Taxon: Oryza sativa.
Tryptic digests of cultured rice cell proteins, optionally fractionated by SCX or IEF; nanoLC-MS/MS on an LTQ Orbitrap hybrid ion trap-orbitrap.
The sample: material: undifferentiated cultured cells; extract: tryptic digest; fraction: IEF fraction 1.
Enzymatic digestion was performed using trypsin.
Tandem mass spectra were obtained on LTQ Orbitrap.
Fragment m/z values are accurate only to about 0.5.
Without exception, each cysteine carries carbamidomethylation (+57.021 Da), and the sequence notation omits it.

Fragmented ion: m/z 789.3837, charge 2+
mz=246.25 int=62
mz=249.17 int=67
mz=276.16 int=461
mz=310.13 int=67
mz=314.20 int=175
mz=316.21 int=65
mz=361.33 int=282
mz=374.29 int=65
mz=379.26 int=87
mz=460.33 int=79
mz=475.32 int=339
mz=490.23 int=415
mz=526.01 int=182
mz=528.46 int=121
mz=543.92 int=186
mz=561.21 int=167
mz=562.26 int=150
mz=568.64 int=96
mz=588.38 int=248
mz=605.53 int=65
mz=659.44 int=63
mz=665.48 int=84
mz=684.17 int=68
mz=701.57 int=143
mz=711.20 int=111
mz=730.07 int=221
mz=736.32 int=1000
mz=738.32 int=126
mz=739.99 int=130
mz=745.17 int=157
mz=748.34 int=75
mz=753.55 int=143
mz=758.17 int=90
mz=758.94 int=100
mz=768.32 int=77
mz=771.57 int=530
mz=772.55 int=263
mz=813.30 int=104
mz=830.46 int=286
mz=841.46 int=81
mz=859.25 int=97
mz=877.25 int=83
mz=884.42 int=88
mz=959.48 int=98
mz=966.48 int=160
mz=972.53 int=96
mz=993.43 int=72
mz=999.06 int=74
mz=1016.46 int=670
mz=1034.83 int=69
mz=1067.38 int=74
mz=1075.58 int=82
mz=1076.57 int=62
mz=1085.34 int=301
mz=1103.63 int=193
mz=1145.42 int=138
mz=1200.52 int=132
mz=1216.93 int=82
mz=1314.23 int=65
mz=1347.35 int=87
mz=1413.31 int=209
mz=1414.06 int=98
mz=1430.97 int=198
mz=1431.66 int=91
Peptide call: ETTTEWELLNDVK
Assignment confidence: confident
PTMs: none; Molecular formula: C69H108N16O26; Monoisotopic mass: 1576.7621 Da; Precursor mass error: -5.8 ppm; Intensity explained: 30%; Bonds covered: 9 of 12; Measured neutral mass: 1576.753 Da; Order taken from the database: E1-T4
Peak labels: 246.25 [y2] | 361.33 [y3] | 475.32 [y4] | 588.38 [y5] | 701.57 [y6] | 830.46 [y7] | 1016.46 [y8] | 1145.42 [y9] | 748.34 [b6] | 877.25 [b7] | 1103.63 [b9] | 1431.66 [b12] | 314.20 [b3-H2O] | 859.25 [b7-H2O] | 972.53 [b8-H2O] | 1200.52 [b10-NH3] | 1075.58 [a9]